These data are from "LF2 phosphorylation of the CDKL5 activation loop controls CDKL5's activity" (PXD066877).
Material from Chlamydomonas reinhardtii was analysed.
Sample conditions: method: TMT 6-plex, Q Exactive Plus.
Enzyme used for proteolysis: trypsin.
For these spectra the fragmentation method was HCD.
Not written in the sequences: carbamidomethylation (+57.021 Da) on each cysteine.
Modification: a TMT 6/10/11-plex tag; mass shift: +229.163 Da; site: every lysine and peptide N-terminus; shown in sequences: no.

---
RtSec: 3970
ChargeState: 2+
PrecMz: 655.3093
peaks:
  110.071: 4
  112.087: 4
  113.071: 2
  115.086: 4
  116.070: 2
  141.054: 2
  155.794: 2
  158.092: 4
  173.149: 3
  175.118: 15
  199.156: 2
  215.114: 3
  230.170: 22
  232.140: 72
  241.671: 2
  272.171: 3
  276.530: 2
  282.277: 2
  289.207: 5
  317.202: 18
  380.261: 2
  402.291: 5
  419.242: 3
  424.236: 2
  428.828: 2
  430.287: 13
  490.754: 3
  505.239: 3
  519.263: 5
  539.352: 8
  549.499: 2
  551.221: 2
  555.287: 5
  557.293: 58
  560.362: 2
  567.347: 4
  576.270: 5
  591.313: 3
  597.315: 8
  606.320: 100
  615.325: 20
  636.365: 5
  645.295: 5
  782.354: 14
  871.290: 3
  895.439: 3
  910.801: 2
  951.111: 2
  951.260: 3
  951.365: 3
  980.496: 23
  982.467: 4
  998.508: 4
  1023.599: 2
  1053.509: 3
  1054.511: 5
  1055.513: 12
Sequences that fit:
* SLHS[Phospho]AGTDGR - secure, 99%
Mods: phosphorylation on S4; Elemental formula: C47[13C]4H86N16[15N]O21P; Precursor mass error: +1.1 ppm; Backbone bonds with an ion: 7 of 9; Precursor neutral mass: 1308.604 Da; Residues the ladder does not order: G6-D8
Fragment assignments: imm H (110.07) | imm R-NH3 (112.09) | y1-NH3 (158.09) | y1 (175.12) | y2-NH3 (215.11) | intact tag (230.17) | y2 (232.14) | a1 (289.21) | b1 (317.20) | a2 (402.29) | b2 (430.29) | b8-H3PO4^2 (490.75) | y5 (505.24) | b9-H3PO4^2 (519.26) | a3 (539.35) | b3 (567.35) | y6 (576.27) | precursor-H3PO4^2 (606.32) | b4-H3PO4 (636.37) | y7-H3PO4 (645.30) | y8-H3PO4 (782.35) | y9-H3PO4 (895.44) | b8-H3PO4 (980.50)